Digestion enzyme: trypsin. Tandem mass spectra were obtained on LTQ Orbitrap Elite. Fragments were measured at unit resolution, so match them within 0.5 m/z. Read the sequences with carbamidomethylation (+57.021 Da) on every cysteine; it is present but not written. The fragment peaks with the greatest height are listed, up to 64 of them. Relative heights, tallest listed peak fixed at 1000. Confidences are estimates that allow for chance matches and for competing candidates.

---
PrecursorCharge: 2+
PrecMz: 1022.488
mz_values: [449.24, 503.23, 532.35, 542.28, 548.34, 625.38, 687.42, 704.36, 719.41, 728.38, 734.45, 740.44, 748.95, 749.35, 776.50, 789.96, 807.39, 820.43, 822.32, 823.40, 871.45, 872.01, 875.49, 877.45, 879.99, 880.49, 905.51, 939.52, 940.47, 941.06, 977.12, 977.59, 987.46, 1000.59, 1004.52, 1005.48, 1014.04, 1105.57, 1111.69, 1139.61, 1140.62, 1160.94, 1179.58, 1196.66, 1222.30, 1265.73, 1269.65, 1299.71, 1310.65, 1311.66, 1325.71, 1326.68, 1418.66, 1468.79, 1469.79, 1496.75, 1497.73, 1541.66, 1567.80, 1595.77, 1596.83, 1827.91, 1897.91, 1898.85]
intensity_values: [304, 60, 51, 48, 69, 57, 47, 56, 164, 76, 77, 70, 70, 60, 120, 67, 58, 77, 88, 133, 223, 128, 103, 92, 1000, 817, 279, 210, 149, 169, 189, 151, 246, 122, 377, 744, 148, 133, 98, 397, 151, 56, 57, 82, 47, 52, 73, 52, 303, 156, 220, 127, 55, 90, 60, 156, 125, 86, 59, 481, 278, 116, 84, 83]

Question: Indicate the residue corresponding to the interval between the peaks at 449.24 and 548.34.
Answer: The two peaks differ by 99.10; this matches valine (V), residue mass 99.07.

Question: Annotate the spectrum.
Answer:
449.24  y4
548.34  y5 +V
734.45  y6 +W
905.51  y8 +GN
1105.57  y10 +SL
1325.71  y12 +GY
879.99  y15 2+ +NYR
719.41  b6
776.50  b7 +G
939.52  b8 +Y
1139.61  b10 +SL
1196.66  b11 +G
1310.65  b12 +N
1496.75  b13 +W
748.95  b13 2+
1595.77  b14 +V
1897.91  b17 +CAA
1000.59  y9-H2O
1179.58  b11-NH3
1468.79  a13
1567.80  a14
940.47  b8 isotope
1140.62  b10 isotope
1311.66  b12 isotope
1326.68  y12 isotope
1497.73  b13 isotope
1596.83  b14 isotope
1898.85  b17 isotope

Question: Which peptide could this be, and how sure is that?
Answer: GLDNYRGYSLGNWVCAAK (confidence 99%)

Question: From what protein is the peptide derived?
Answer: Lysozyme C (LYZ, P00698, Gallus gallus), residues 34 to 51.

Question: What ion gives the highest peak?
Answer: At m/z 879.99: y15 2+, corresponding to the last 15 residues (NYRGYSLGNWVCAAK), charge 2+.